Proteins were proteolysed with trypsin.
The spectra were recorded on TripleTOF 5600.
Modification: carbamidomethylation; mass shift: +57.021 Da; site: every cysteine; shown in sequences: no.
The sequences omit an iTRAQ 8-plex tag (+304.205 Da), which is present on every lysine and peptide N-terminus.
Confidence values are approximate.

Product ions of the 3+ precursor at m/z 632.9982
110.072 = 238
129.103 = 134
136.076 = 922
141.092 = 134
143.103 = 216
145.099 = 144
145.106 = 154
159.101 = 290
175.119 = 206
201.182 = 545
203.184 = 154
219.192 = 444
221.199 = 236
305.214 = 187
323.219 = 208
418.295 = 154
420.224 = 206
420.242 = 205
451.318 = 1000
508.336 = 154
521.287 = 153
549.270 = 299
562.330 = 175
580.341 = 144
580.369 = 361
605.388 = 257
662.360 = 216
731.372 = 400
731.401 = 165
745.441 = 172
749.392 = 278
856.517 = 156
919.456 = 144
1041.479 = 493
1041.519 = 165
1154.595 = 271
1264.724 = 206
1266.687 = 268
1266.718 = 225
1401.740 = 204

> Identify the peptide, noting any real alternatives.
{"DELSYELYEK": "99%"}

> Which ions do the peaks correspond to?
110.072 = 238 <n/a>
129.103 = 134 <n/a>
136.076 = 922 <immonium Y>
141.092 = 134 <n/a>
143.103 = 216 <n/a>
145.099 = 144 <n/a>
145.106 = 154 <n/a>
159.101 = 290 <n/a>
175.119 = 206 <n/a>
201.182 = 545 <n/a>
203.184 = 154 <n/a>
219.192 = 444 <n/a>
221.199 = 236 <n/a>
305.214 = 187 <cleaved tag>
323.219 = 208 <n/a>
418.295 = 154 <n/a>
420.224 = 206 <n/a>
420.242 = 205 <b1>
451.318 = 1000 <y1>
508.336 = 154 <n/a>
521.287 = 153 <a2>
549.270 = 299 <n/a>
562.330 = 175 <n/a>
580.341 = 144 <n/a>
580.369 = 361 <y2>
605.388 = 257 <n/a>
662.360 = 216 <b3>
731.372 = 400 <n/a>
731.401 = 165 <b4-H2O>
745.441 = 172 <n/a>
749.392 = 278 <b4>
856.517 = 156 <y4>
919.456 = 144 <n/a>
1041.479 = 493 <n/a>
1041.519 = 165 <b6>
1154.595 = 271 <b7>
1264.724 = 206 <n/a>
1266.687 = 268 <n/a>
1266.718 = 225 <n/a>
1401.740 = 204 <n/a>

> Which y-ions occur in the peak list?
y1, y2 and y4.

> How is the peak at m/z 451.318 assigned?
The identity of the m/z 451.318 peak is y1: the last residue (K), charge 1+.

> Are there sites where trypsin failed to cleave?
No missed sites.

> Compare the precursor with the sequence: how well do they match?
The mass error is -13.2 ppm, as the calculated m/z is 633.0065.